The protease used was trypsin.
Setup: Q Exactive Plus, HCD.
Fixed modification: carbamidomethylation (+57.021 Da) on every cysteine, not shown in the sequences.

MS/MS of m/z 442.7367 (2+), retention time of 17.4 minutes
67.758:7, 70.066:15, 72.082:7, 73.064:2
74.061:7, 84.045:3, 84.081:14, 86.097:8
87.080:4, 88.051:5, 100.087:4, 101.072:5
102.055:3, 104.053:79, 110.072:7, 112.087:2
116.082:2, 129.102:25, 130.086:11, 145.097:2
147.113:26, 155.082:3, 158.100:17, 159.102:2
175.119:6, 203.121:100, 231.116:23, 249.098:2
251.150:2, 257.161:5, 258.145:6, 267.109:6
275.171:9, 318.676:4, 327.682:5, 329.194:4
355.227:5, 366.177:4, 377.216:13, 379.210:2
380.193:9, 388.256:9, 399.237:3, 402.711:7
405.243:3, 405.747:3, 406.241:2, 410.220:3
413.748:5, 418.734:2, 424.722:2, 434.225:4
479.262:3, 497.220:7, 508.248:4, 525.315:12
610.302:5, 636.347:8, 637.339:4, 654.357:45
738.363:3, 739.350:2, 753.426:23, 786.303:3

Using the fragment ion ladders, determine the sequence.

The precursor at m/z 442.7367, charge 2+, has a neutral mass of 883.459 Da.

y ions read from the C-terminal end; the starting point is water plus a proton (19.018):
y1 147.113: +128.095 = K
y2 275.171: +128.058 = Q
y3 388.256: +113.085 = L/I
y4 525.315: +137.059 = H
y5 654.357: +129.042 = E
y6 753.426: +99.069 = V
Subtracting the last y ion from MH+: 131.04 = M

The b-ion series, read from the N-terminus, with a start of 1.007 (one proton):
b2 231.116: +230.109 = a gap that could be E + T, or M + V
b4 497.220: +266.104 = a gap that could be E + H
b5 610.302: +113.082 = L/I
b6 738.363: +128.061 = Q
Gap between the last b ion and the whole peptide (MH+, less water): 128.09 = K

The sequence assigned to this spectrum is MVEHIQK, and its computed mass is 883.459 Da. Note that the steps do not separate L from I.

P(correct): 99%
Annotation: a2 203.12, imm(M) 104.05, y5 654.36, y1 147.11, y1-H2O 129.10, b2 231.12, y6 753.43, imm(K-NH3) 84.08, y6++ 377.22, y4 525.32, y1-NH3 130.09, internal-EHI 380.19, y2 275.17, y3 388.26, imm(L/I) 86.10, y5-H2O 636.35, imm(V) 72.08, b4 497.22, imm(H) 110.07, y2-NH3 258.15, internal-EH 267.11, y5++ 327.68, b5 610.30, y2-H2O 257.16, imm(Q) 101.07, y5-H2O++ 318.68, internal-VEH 366.18, prec-NH3++ 434.23, internal-EHIQ 508.25, imm(E) 102.06, b6 738.36, imm(E-H2O) 84.05, internal-VEHI 479.26, internal-HI 251.15, internal-HIQ 379.21, internal-EH-H2O 249.10